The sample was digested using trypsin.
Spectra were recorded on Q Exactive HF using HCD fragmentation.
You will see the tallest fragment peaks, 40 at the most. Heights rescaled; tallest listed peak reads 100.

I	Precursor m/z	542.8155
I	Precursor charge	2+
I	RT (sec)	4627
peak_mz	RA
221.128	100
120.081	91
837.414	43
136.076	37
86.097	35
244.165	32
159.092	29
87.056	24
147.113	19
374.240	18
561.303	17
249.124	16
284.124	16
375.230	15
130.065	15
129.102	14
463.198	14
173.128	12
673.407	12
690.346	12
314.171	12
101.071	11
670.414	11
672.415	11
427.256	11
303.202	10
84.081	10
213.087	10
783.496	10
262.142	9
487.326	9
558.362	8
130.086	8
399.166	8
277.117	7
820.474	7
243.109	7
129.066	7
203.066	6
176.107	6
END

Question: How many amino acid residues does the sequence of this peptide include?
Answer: It has 10 residues.

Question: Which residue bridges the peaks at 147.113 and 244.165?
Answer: It works out to 97.052, which fits proline (P) (residue mass 97.053).

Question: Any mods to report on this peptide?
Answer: The answer is no.

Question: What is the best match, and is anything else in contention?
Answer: DSVLAELIPK, very high, 99%

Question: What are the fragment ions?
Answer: immonium K-NH3 (84.081), immonium L/I (86.097), y1-H2O (129.102), y1-NH3 (130.086), y1 (147.113), b2 (203.066), y2 (244.165), b3-H2O (284.124), y6 (670.414), y7 (783.496)
Apparently also in the isolation window: AGNPDWYFNALAGVK, charge 3, m/z 541.60; its peaks: b2 (129.066), b3 (243.109), y3 (303.202), y4 (374.240), y5 (487.326), y6 (558.362)